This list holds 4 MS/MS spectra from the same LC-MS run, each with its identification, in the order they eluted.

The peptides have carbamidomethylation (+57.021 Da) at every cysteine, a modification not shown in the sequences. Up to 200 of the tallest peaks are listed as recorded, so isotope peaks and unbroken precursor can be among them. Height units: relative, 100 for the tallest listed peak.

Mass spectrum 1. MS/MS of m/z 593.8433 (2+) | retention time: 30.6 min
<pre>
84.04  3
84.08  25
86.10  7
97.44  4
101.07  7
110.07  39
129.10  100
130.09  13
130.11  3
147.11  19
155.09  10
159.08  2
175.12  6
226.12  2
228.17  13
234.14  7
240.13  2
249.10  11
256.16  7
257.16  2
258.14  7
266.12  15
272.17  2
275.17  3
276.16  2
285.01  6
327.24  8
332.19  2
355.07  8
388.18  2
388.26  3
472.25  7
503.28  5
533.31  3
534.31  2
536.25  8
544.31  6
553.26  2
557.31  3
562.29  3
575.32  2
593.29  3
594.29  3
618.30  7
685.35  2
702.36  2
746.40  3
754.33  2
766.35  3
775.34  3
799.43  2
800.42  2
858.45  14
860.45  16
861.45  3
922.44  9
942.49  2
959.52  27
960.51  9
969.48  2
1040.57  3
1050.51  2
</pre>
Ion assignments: 84.04 immonium Q-NH3; 84.08 immonium K-NH3; 86.10 immonium L/I; 101.07 immonium Q; 129.10 y1-H2O; 130.09 y1-NH3; 130.11 y1-H2O iso1; 147.11 y1; 228.17 b2; 257.16 y2-H2O; 258.14 y2-NH3; 275.17 y2; 327.24 b3; 388.26 y3; 503.28 y4; 544.31 y9^2; 618.30 y5; 746.40 y6; 799.43 b7; 800.42 b7 iso1; 860.45 y7; 861.45 y7 iso1; 942.49 y8-NH3; 959.52 y8; 960.51 y8 iso1; 1040.57 b9
Shortlist:
1. VKVNKDDIQK | 99%

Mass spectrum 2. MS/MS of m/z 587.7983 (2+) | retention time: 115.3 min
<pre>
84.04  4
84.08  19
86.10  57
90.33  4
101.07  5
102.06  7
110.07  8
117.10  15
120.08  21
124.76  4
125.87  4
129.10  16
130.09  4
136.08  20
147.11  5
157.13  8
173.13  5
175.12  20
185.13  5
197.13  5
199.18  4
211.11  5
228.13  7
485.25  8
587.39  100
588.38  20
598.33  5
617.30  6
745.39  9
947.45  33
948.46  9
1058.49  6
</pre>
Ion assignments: 84.04 immonium Q-NH3; 86.10 immonium L/I; 101.07 immonium Q; 120.08 immonium F; 136.08 immonium Y; 175.12 y1; 211.11 b2-NH3; 228.13 b2; 485.25 y3; 598.33 y4; 745.39 y5; 947.45 y7; 1058.49 y8-NH3
Shortlist:
1. VQSDFIYFR | 99%

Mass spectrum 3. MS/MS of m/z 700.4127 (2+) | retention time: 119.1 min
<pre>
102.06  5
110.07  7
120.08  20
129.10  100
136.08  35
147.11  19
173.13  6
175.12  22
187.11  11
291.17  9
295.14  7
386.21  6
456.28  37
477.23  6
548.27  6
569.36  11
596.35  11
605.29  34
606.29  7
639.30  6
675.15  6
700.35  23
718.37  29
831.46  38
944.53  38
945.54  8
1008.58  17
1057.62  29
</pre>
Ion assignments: 102.06 immonium E; 129.10 y1-H2O; 147.11 y1; 187.11 a2; 291.17 y3; 456.28 b4; 477.23 y5; 548.27 y6; 569.36 b5; 605.29 y7; 606.29 y7 iso1; 718.37 y8; 831.46 y9; 944.53 y10; 945.54 y10 iso1; 1057.62 y11
Shortlist:
1. DVKLLLLGAGESGK | 99%

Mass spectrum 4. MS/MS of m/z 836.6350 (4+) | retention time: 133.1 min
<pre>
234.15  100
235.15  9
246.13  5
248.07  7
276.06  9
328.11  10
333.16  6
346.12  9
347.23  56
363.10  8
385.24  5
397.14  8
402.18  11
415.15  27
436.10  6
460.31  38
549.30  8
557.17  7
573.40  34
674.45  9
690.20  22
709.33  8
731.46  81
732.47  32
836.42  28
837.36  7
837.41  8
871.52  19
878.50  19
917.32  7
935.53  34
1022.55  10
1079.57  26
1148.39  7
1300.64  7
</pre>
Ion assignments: 234.15 y2; 235.15 y2 iso1; 248.07 internal-SC; 276.06 internal-CD; 328.11 b3-H2O; 333.16 internal-QGF; 346.12 b3; 347.23 y3; 363.10 internal-SCD; 385.24 internal-GTLL; 402.18 internal-CLQ; 415.15 b4-H2O; 436.10 internal-CDC; 460.31 y4; 573.40 y5; 674.45 y6; 690.20 b6-H2O; 731.46 y7; 732.47 y7 iso1; 878.50 y8; 935.53 y9; 1022.55 y10; 1079.57 y11; 1148.39 b10-H2O
Shortlist:
1. ESESCDCLQGFQLTHSLGGGTGSGM(+15.99)GTLLISK | 90%

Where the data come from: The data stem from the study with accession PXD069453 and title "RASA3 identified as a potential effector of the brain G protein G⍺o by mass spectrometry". Derived from Mus musculus. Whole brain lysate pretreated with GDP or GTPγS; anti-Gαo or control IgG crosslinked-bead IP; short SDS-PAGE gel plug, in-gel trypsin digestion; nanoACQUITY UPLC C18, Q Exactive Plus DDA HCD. The protease used was trypsin. Instrument | Q Exactive Plus.